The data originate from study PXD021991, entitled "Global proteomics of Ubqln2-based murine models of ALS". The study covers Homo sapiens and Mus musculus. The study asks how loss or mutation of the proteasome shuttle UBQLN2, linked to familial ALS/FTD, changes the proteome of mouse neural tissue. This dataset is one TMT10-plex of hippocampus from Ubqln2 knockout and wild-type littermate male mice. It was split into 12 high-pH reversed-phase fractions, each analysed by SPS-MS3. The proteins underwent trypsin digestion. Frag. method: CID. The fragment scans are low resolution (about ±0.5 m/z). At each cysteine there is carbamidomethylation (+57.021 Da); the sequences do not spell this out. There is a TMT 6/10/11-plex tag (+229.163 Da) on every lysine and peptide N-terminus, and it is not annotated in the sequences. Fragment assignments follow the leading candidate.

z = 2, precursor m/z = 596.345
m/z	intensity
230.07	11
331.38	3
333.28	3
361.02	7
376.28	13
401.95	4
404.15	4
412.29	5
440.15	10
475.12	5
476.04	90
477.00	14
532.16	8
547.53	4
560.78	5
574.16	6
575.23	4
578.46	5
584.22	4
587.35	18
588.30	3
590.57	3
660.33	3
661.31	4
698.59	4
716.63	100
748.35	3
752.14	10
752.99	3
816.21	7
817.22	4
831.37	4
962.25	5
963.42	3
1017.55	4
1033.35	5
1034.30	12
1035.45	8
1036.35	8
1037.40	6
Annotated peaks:
- b2, 476.04
- precursor-H2O++, 587.35
- b2 M+1, 477.00
- y1, 376.28
- y3, 532.16
- b6, 816.21
- b1, 361.02
- y2, 475.12
- b6 M+1, 817.22
- y6, 831.37
Putative peptide: MDPSGVK (confidence 90%)
Theoretical neutral mass: 1190.6735 Da | Cleavages seen: 5 of 6 | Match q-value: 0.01 | Neutral mass: 1190.675 Da | Order not fixed by the main ion series: P3-S4